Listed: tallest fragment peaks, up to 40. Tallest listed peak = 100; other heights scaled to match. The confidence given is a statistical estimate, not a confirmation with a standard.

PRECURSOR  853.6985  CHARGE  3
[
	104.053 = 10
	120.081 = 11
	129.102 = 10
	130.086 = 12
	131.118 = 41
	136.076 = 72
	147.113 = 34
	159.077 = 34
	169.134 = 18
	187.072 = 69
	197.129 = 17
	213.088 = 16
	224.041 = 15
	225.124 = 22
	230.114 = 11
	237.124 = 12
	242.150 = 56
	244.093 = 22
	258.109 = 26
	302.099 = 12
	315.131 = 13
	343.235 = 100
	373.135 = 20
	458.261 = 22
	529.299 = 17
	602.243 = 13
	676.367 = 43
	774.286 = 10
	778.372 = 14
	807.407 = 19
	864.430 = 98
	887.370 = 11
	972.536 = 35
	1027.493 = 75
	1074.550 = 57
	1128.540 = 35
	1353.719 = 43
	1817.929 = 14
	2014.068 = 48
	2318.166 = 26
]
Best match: DAADQTGDIDADDQTYGMFADPVK
Probability: 0.99
Competing matches: -
Modifications: none; Chemical formula: C107H159N27O44S; Cleavages seen: 15 of 23; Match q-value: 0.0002; Neutral mass: 2558.074 Da
Marked peaks: 104.05 -> imm M, 120.08 -> imm F, 129.10 -> y1-H2O, 130.09 -> y1-NH3, 136.08 -> imm Y, 147.11 -> y1, 159.08 -> a2, 169.13 -> int PV-CO, 187.07 -> b2, 197.13 -> int PV, 213.09 -> int DP, 230.11 -> a3, 244.09 -> int DQ, 258.11 -> b3, 302.10 -> int DAD, 315.13 -> int ADQ, 343.24 -> y3, 373.14 -> b4, 458.26 -> y4, 529.30 -> y5, 602.24 -> b6, 676.37 -> y6, 774.29 -> b8, 807.41 -> y7, 864.43 -> y8, 887.37 -> b9, 1027.49 -> y9, 1128.54 -> y10

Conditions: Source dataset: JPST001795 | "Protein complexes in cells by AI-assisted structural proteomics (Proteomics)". Taxonomy: Bacillus subtilis subsp. subtilis str. 168. The sample: strain: 168. Peptides were generated by digestion with trypsin. The instrument was Q Exactive.